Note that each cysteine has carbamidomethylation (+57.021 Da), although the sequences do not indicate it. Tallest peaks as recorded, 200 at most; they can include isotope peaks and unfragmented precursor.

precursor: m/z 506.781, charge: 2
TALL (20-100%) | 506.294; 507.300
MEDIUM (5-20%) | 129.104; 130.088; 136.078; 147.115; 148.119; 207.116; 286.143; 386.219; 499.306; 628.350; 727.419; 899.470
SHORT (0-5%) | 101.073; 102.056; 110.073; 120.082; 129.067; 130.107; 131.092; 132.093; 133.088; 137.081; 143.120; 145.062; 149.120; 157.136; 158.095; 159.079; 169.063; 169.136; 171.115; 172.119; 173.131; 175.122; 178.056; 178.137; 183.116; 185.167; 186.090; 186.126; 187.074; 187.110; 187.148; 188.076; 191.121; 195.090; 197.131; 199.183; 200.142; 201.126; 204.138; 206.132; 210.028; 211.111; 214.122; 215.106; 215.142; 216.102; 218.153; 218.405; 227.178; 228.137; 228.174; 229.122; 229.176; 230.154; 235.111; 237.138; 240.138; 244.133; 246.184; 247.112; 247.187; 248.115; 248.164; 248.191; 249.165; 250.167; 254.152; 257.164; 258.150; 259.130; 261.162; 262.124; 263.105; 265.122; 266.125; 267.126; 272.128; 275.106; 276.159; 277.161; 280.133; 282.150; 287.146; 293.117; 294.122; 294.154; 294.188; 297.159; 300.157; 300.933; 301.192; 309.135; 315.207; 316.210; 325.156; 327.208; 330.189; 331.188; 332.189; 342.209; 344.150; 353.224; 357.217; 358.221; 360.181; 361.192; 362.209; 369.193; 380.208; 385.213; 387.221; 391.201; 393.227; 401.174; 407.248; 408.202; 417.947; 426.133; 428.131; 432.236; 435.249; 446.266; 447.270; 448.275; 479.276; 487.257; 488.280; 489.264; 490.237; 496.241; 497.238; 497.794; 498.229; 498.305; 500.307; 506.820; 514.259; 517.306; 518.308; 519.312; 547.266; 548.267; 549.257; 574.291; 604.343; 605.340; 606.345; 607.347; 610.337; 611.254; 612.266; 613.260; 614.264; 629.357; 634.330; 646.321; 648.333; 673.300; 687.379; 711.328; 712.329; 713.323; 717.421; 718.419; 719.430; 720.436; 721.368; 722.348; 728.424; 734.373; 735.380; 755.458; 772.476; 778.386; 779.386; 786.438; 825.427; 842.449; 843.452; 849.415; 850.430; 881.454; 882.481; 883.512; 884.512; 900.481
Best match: IGDVEIPNR (99%)
Mods: none
Monoisotopic mass: 1011.5349 Da
Explained intensity: 21%
Bond coverage: 7 of 8
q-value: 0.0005
Precursor neutral mass: 1011.547 Da
Residues the ladder does not order: P7-N8
Fragment assignments: 102.06: imm. E, 143.12: a_2, 158.10: y_1-NH3, 171.12: b_2, 172.12: b_2 isotope, 175.12: y_1, 258.15: a_3, 272.13: int GDV, 286.14: b_3, 287.15: b_3 isotope, 342.21: int VEI, 344.15: int DVE, 357.22: a_4, 358.22: a_4 isotope, 369.19: y_3-NH3, 385.21: b_4, 386.22: y_3, 387.22: y_3 isotope, 401.17: int GDVE, 499.31: y_4, 500.31: y_4 isotope, 514.26: b_5, 610.34: y_5-H2O, 628.35: y_5, 629.36: y_5 isotope, 727.42: y_6, 728.42: y_6 isotope, 825.43: y_7-NH3, 842.45: y_7, 843.45: y_7 isotope, 881.45: y_8-H2O, 899.47: y_8, 900.48: y_8 isotope

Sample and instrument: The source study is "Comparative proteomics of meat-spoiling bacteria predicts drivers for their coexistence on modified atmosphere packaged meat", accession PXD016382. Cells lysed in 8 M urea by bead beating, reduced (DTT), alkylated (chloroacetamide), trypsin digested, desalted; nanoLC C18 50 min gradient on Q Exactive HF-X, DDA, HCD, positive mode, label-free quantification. Sample conditions: material: bacterial cells; medium: meat simulation medium; time: exponential growth phase. Protease used: trypsin. Spectra were acquired by HCD fragmentation; the instrument was Q Exactive HF-X.